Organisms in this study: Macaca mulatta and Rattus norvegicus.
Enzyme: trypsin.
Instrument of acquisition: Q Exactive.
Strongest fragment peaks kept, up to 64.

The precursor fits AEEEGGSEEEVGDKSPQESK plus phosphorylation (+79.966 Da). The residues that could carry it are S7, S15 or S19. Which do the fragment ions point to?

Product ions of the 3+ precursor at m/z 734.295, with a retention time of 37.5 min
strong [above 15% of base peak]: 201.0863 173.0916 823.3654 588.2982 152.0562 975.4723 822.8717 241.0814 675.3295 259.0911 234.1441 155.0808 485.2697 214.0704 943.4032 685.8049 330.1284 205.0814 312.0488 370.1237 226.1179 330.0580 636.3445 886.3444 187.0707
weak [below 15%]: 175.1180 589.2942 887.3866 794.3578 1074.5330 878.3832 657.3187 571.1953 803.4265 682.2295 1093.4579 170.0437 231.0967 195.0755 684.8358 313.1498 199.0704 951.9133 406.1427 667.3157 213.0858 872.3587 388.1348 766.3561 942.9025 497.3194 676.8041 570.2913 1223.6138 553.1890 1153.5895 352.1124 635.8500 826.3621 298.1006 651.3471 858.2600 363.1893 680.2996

Modification at S7 explains y6 at 675.3295, y9 at 975.4723 and y10 at 1074.5330; modification at S15 does not. S7, not S19, is consistent with y5 at 588.2982, y6 at 675.3295 and y9 at 975.4723. The modification lies on S7, hence AEEEGGS[Phospho]EEEVGDKSPQESK.

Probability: 0.99
Marked peaks: 234.1441 y2 | 363.1893 y3 | 588.2982 y5 | 675.3295 y6 | 803.4265 y7 | 975.4723 y9 | 1074.5330 y10 | 201.0863 b2 | 330.1284 b3 | 570.2913 y5-H2O | 657.3187 y6-H2O | 794.3578 y15-H3PO4++ | 822.8717 y16-H3PO4++ | 887.3866 y17-H3PO4++ | 951.9133 y18-H3PO4++ | 173.0916 a2 | 187.0707 int. EG | 226.1179 int. PQ | 231.0967 int. EE-CO | 241.0814 int. EE-H2O | 259.0911 int. EE | 313.1498 int. SPQ | 370.1237 int. EEE-H2O | 388.1348 int. EEE